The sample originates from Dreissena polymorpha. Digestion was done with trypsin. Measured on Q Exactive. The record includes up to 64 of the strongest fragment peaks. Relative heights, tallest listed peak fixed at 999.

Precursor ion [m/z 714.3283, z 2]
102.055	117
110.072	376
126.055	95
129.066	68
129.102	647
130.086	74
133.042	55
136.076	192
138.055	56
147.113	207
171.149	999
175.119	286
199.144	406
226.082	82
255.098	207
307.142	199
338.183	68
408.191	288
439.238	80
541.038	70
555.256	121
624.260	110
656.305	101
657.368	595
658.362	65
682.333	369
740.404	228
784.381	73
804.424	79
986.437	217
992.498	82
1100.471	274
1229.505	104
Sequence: VVENSDQTFTC(+57.02)K - almost certain, 99%
PTMs: carbamidomethylation on C11; Elemental formula: C59H94N16O23S; Calculated monoisotopic mass: 1426.6398 Da; Intensity explained: 55%; Bond coverage: 8 of 11; From protein: Uncharacterized protein (DPMN_058520, A0A9D4C293); Position in protein: 153-164; Organism: Dreissena polymorpha; Precursor neutral mass: 1426.642 Da; Stretches of unproven order: S5-Q7
What each peak is:
y1 147.113
y2 307.142
y3 408.191
y4 555.256
y5 656.305
y8 986.437
y9 1100.471
y10 1229.505
b2 199.144
y1-H2O 129.102
y1-NH3 130.086
a2 171.149
immonium E 102.055
immonium C(cam) 133.042